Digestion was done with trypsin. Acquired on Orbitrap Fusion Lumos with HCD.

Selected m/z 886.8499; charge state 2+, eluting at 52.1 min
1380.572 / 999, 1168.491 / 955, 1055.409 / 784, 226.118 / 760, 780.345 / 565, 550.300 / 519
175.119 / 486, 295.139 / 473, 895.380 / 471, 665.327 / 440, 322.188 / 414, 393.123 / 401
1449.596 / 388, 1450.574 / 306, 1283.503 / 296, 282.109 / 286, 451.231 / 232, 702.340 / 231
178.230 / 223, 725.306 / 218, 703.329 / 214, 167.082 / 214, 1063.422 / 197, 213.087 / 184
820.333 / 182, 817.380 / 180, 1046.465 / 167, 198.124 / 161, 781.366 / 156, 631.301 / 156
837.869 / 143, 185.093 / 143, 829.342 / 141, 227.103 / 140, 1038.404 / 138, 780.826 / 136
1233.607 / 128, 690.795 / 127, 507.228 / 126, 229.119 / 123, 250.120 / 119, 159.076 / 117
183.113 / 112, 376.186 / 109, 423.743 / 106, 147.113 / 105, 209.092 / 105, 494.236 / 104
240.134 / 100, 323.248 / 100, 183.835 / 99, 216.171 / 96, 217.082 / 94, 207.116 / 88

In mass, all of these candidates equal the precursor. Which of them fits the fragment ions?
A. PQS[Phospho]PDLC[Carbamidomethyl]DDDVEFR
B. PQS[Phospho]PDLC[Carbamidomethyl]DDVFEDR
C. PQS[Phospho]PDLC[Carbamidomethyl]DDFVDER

A: PQS[Phospho]PDLC[Carbamidomethyl]DDDVEFR.

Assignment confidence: almost certain, 99%
Peak identities: 175.119 = y1; 322.188 = y2; 451.231 = y3; 550.300 = y4; 665.327 = y5; 780.345 = y6; 895.380 = y7; 1055.409 = y8; 1168.491 = y9; 1283.503 = y10; 1380.572 = y11; 690.795 = y11++; 226.118 = b2; 393.123 = b3; 1449.596 = y12-H3PO4; 725.306 = y12-H3PO4++; 209.092 = b2-NH3; 295.139 = b3-H3PO4; 198.124 = a2; 837.869 = p-H3PO4++; 185.093 = internal PD-CO; 213.087 = internal PD; 229.119 = internal DL; 376.186 = internal VEF